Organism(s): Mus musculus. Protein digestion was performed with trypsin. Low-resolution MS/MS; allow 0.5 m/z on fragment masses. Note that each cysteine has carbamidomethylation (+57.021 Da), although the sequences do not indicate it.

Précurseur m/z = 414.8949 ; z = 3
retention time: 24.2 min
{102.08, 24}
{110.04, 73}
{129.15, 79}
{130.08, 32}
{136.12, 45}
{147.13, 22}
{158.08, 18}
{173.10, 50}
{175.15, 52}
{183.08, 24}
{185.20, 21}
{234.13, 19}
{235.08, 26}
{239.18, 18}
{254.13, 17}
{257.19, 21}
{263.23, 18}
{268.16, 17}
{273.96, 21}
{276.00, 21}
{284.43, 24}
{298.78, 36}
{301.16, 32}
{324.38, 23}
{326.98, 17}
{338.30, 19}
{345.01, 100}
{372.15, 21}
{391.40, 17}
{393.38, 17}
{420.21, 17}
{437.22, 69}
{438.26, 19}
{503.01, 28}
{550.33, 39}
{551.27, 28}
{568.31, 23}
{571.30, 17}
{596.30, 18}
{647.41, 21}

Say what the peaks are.
175.15 y1 +R | 437.22 y3 +YV | 550.33 y4 +L | 647.41 y5 +P | 324.38 y5++ | 503.01 y8++ +RNS | 571.30 y9++ +H | 239.18 b2 +TH | 596.30 b5 +RNS | 298.78 b5++ | 158.08 y1-NH3 | 257.19 y2-NH3 | 420.21 y3-NH3 | 338.30 b6-H2O++ | 110.04 immonium H | 136.12 immonium Y | 438.26 y3 13C

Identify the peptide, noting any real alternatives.
THRNSPLYVR
How sure: 99%

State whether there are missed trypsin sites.
Total missed: 1 (after R3).

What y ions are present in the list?
y1, y3, y4, y5, y8 and y9.

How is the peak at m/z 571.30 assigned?
m/z 571.30 is y9++: the last 9 residues (HRNSPLYVR), charge 2+.